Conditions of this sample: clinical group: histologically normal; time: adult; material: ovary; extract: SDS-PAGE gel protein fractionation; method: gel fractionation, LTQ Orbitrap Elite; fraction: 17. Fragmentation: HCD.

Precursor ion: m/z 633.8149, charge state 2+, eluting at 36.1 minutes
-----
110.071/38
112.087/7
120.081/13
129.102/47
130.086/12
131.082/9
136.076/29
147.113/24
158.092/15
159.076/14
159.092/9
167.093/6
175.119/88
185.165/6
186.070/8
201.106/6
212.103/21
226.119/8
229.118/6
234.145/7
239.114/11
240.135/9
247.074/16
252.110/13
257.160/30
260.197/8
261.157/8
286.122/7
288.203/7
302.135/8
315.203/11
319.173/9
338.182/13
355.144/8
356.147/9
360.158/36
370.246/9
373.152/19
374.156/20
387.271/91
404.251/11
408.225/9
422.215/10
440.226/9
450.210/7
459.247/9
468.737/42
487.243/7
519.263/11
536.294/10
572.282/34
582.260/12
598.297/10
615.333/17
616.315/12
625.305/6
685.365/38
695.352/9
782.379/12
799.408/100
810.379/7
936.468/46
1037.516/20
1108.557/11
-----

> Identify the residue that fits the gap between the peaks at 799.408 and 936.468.
Between the peaks lies a gap of 137.060, matching histidine (H), for which the residue mass is 137.059.

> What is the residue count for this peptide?
The peptide is 11 residues long.

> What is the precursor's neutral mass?
Applying (m/z − 1.00728) × 2 yields 1265.615 Da.

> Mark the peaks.
y1 at 175.119, y2 at 338.182, y4 at 572.282, y5 at 685.365, y6 at 799.408, y7 at 936.468, y7++ at 468.737, y8 at 1037.516, y8++ at 519.263, y9 at 1108.557, y10++ at 598.297, b2 at 159.076, b6 at 582.260, b7 at 695.352, y1-NH3 at 158.092, y6-NH3 at 782.379, b3-H2O at 212.103, b5-H2O at 450.210, a2 at 131.082, precursor-NH3++ at 625.305, int. TH at 239.114, int. HN at 252.110, imm. H at 110.071, imm. R-NH3 at 112.087, imm. Y at 136.076

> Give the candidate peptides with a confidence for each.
{"ASATHNIYAYR": 0.99}

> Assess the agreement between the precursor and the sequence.
We calculate m/z 633.8149, so the error is 0.0 ppm.

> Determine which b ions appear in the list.
b2, b6 and b7.

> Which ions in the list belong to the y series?
y1, y2, y4, y5, y6, y7, y8, y9 and y10.